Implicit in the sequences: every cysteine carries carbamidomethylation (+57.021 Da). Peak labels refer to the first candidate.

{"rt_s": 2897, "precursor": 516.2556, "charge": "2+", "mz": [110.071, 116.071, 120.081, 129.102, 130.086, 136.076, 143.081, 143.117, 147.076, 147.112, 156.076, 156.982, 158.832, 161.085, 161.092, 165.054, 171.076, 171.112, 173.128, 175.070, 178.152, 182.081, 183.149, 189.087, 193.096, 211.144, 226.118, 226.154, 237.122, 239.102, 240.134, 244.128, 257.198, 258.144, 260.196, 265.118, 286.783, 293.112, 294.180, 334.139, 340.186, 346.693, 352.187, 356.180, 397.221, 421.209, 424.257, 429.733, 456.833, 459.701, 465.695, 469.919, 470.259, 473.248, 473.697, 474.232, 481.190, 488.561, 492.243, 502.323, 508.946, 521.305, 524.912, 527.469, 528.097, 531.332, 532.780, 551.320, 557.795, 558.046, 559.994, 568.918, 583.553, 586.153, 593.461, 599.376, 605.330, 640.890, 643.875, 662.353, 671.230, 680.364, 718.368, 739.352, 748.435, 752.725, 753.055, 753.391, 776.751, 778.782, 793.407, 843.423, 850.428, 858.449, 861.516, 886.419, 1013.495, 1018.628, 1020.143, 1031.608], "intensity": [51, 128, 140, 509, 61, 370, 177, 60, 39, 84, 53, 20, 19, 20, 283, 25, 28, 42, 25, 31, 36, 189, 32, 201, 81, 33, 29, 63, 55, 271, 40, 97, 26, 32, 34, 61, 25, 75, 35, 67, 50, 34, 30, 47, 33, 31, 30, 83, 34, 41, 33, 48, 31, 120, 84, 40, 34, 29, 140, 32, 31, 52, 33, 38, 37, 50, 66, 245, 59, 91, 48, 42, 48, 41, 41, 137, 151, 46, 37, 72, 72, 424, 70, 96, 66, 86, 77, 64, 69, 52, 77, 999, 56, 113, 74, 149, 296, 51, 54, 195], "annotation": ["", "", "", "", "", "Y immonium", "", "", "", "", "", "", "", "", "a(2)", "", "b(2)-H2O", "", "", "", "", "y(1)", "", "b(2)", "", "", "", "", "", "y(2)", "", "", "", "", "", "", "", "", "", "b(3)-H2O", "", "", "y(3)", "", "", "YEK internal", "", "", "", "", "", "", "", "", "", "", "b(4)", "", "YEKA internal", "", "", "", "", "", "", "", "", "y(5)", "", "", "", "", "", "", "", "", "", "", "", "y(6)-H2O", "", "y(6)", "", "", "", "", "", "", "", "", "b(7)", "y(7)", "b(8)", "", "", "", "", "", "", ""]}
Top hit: STYEKALGY - 0.99
Elemental formula: C47H70N10O16 | Theoretical neutral mass: 1030.4971 Da | Bonds covered: 6 of 8 | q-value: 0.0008 | Measured neutral mass: 1030.497 Da

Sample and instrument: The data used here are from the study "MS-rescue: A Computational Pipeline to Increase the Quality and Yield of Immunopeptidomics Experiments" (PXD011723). The biological material was derived from Homo sapiens. Conditions of this sample: strain: Jurkat; material: cells; health: T-cell acute lymphoblastic leukemia; treatment: lysis with Triton X-100; dose: 0.113% (w/v); detergent concentration: high relative to critical micelle concentration; extract: HLA class I immunoprecipitation (W6/32); fraction: pooled odd fractions. The experiment did not involve protease digestion of the sample. For these measurements the instrument was Orbitrap Fusion Lumos.